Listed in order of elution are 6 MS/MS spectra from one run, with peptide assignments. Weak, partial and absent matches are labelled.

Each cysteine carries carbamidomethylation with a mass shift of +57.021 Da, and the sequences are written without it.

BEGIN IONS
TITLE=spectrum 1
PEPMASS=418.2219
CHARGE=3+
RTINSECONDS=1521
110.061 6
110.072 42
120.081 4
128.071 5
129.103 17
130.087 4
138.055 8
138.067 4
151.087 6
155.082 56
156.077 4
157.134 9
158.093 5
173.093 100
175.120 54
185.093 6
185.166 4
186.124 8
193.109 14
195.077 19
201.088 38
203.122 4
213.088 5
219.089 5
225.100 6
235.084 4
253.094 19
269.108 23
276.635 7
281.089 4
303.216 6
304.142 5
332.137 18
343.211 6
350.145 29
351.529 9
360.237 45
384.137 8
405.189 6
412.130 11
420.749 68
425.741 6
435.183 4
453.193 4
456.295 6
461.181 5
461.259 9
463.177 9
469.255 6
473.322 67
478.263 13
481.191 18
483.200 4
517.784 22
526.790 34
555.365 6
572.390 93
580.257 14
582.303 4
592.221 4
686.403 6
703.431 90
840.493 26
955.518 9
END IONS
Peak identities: 175.120 y1, 303.216 y2, 360.237 y3, 473.322 y4, 572.390 y5, 703.431 y6, 840.493 y7, 420.749 y7++, 955.518 y8, 478.263 y8++, 526.790 y9++, 351.529 y9+++, 201.088 b2, 158.093 y1-NH3, 343.211 y3-NH3, 456.295 y4-NH3, 555.365 y5-NH3, 686.403 y6-NH3, 469.255 y8-H2O++, 517.784 y9-H2O++, 582.303 y10-H2O++, 332.137 b6-H2O++, 173.093 a2, 185.093 internal-PD-CO, 186.124 internal-GK, 213.088 internal-PD, 225.100 internal-DH-CO, 253.094 internal-DH, 269.108 internal-HM, 350.145 internal-PDH, 384.137 internal-DHM, 481.191 internal-PDHM, 580.257 internal-PDHMV, 110.072 imm(H)
First choice: AEPDHMVLGKR
How sure: high
Other possibilities: none
Share of listed intensity explained: 78%
Bonds covered: 9 of 10
Protein's organism: Homo sapiens
Order not fixed by the main ion series: A1-E2

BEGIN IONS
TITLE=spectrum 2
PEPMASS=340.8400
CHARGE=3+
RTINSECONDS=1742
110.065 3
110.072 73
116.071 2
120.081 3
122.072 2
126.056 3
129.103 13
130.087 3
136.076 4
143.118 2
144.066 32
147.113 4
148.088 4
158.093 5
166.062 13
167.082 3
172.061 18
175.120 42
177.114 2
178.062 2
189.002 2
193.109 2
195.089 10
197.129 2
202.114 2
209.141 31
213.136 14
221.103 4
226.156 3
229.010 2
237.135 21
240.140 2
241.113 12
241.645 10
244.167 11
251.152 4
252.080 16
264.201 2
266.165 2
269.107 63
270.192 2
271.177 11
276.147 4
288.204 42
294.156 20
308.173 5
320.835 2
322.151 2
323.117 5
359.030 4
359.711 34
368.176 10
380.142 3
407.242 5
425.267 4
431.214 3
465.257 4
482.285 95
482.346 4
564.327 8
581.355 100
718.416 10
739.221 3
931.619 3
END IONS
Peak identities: 175.120 y1, 288.204 y2, 425.267 y3, 213.136 y3++, 482.285 y4, 241.645 y4++, 581.355 y5, 718.416 y6, 359.711 y6++, 172.061 b1, 158.093 y1-NH3, 270.192 y2-H2O, 271.177 y2-NH3, 465.257 y4-NH3, 564.327 y5-NH3, 144.066 a1, 195.089 internal-GH, 209.141 internal-HV-CO, 237.135 internal-HV, 241.113 internal-MH-CO, 251.152 internal-HL, 269.107 internal-MH, 294.156 internal-HVG, 308.173 internal-GHL, 368.176 internal-MHV, 407.242 internal-VGHL, 431.214 internal-HVGH, 110.072 imm(H)
First choice: [Acetyl]-EMHVGHLR
How sure: high
Other possibilities: none
Share of listed intensity explained: 82%
Bonds covered: 7 of 7
Protein's organism: Homo sapiens
Order not fixed by the main ion series: none

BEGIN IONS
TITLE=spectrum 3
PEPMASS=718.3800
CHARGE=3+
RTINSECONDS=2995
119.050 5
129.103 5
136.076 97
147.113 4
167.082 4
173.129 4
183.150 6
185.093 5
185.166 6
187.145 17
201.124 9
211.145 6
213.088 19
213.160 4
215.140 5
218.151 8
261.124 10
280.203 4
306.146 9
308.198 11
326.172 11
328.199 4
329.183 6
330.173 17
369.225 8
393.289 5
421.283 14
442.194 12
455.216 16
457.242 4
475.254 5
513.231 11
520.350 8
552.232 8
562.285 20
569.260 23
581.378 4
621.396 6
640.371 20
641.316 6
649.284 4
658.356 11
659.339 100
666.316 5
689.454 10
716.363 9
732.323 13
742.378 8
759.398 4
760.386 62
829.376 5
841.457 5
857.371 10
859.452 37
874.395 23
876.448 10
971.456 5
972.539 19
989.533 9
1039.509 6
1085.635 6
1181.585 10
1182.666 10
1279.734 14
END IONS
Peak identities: 147.113 y1, 218.151 y2, 475.254 y4, 562.285 y5, 659.339 y6, 330.173 y6++, 760.386 y7, 859.452 y8, 972.539 y9, 1279.734 y12, 640.371 y12++, 306.146 b3, 874.395 b8, 971.456 b9, 1181.585 b11, 129.103 y1-H2O, 201.124 y2-NH3, 328.199 y3-H2O, 329.183 y3-NH3, 457.242 y4-H2O, 742.378 y7-H2O, 857.371 b8-NH3, 167.082 internal-PS-H2O, 183.150 internal-PL-CO, 185.093 internal-PS, 185.166 internal-LV-CO, 211.145 internal-PL, 213.088 internal-PD, 213.160 internal-LV, 261.124 internal-YP, 308.198 internal-PPL, 326.172 internal-PDL, 421.283 internal-PPLL, 442.194 internal-PSQ[Deamidated]Q, 455.216 internal-PDLE, 513.231 internal-PSQ[Deamidated]QA, 520.350 internal-PPLLV, 569.260 internal-PDLEN, 621.396 internal-PPLLVT, 666.316 internal-PDLENP, 136.076 imm(Y)
First choice: AAYPDLENPPLLVTPSQ[Deamidated]QAK
How sure: fairly high
Other possibilities: AAYPDLENPPLLVTPSQQ[Deamidated]AK (very low)
Share of listed intensity explained: 80%
Bonds covered: 11 of 19
Protein's organism: Homo sapiens
Order not fixed by the main ion series: A1-Y3, P4-N8, P10-L11, Q17-Q18

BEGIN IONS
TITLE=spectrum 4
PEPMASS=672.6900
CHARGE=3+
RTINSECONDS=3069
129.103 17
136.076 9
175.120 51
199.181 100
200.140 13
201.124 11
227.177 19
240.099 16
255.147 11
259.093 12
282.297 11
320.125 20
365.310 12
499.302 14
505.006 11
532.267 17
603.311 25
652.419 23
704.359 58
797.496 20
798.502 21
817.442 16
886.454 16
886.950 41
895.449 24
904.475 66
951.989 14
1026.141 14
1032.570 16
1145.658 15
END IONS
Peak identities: 175.120 y1, 603.311 y5, 704.359 y6, 817.442 y7, 904.475 y8, 1032.570 y9, 1145.658 y10, 895.449 y15++, 951.989 y16++, 227.177 b2, 199.181 a2, 201.124 internal-SL, 259.093 internal-EE
First choice: LLQ[Deamidated]QEEEIKSLTAEIDR
How sure: low
Other possibilities: LLQQ[Deamidated]EEEIKSLTAEIDR (low)
Protein's organism: Homo sapiens

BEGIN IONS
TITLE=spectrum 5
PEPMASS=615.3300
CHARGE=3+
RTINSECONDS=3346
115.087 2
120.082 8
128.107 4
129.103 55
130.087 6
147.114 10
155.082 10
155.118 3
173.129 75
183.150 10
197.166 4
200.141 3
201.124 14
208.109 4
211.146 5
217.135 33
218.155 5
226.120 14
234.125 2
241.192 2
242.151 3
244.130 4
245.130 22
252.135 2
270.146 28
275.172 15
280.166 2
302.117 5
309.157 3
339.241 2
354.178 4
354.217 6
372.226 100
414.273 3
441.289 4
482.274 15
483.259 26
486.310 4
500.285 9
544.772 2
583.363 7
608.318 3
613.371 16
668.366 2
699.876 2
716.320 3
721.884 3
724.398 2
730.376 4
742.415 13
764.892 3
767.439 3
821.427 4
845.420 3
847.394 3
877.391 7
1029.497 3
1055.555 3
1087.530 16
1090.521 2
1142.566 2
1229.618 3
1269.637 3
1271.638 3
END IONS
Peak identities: 147.114 y1, 275.172 y2, 372.226 y3, 500.285 y8++, 129.103 y1-H2O, 130.087 y1-NH3, 354.217 y3-H2O, 242.151 y4-NH3++
First choice: KEKEN[Deamidated]KSEKQNKPQK
How sure: medium
Other possibilities: KEKENKSEKQNKPQK isolated at M+1 (very low)
Protein's organism: Homo sapiens

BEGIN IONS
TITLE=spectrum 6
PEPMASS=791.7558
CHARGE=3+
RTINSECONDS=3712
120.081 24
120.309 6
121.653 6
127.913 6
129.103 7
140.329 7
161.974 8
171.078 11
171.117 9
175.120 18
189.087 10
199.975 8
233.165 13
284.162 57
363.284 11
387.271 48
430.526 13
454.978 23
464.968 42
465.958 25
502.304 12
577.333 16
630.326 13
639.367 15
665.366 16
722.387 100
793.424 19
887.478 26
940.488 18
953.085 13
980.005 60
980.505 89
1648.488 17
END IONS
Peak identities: 175.120 y1, 387.271 y3, 502.304 y4, 665.366 y5, 722.387 y6, 793.424 y7, 940.488 y8, 980.005 y17++, 189.087 b2, 171.078 b2-H2O, 284.162 b3-H2O, 120.081 imm(F), 980.505 y17++ M+1
First choice: STIIGESISRLFEFAGYDVLR
How sure: fairly high
Other possibilities: none
Share of listed intensity explained: 63%
Bonds covered: 9 of 20
Protein's organism: Homo sapiens
Order not fixed by the main ion series: S1-T2, G5-E13, V19-L20

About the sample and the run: The sample is from Homo sapiens. Digested with trypsin. How were the ions fragmented? By HCD.